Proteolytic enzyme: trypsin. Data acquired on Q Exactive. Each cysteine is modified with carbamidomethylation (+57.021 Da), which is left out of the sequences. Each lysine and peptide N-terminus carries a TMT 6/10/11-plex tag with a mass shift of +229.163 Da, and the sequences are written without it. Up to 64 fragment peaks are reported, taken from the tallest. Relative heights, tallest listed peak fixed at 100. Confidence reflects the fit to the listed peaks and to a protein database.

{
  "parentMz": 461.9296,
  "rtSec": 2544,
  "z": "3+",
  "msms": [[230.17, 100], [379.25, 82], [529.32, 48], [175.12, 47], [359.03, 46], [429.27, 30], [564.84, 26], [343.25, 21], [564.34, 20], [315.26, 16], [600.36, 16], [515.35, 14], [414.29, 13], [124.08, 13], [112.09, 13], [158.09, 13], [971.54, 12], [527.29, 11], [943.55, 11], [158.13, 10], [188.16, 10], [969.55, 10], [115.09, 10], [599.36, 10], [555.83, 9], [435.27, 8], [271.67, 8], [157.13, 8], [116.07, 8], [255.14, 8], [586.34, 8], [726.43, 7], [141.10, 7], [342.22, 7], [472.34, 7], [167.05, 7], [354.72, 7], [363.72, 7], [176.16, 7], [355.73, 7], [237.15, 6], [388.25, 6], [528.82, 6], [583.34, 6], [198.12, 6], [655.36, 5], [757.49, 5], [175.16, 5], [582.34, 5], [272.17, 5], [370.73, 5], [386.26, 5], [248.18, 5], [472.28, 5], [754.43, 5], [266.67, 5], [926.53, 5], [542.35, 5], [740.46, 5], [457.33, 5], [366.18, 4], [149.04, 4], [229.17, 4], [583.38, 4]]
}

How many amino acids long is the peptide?
The peptide is 8 residues long.

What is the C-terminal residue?
Arginine, symbol R.

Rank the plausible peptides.
IADGS[Phospho]VKR, confident

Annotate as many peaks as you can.
y1 (175.12) | b1 (343.25) | b2 (414.29) | b3 (529.32) | b4 (586.34) | y1-NH3 (158.09) | y2-NH3 (515.35) | y5-H3PO4 (757.49) | y5-H3PO4++ (379.25) | y7-H3PO4 (943.55) | y7-H3PO4++ (472.28) | b5-H3PO4 (655.36) | b6-H3PO4 (754.43) | a1 (315.26) | precursor-H3PO4+++ (429.27) | imm. R-NH3 (112.09) | intact tag (230.17)

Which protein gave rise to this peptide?
Aldo-keto reductase family 1 member C1 (AKR1C1, Q04828), residues 69 to 76 (other genes whose proteins hold it: 3).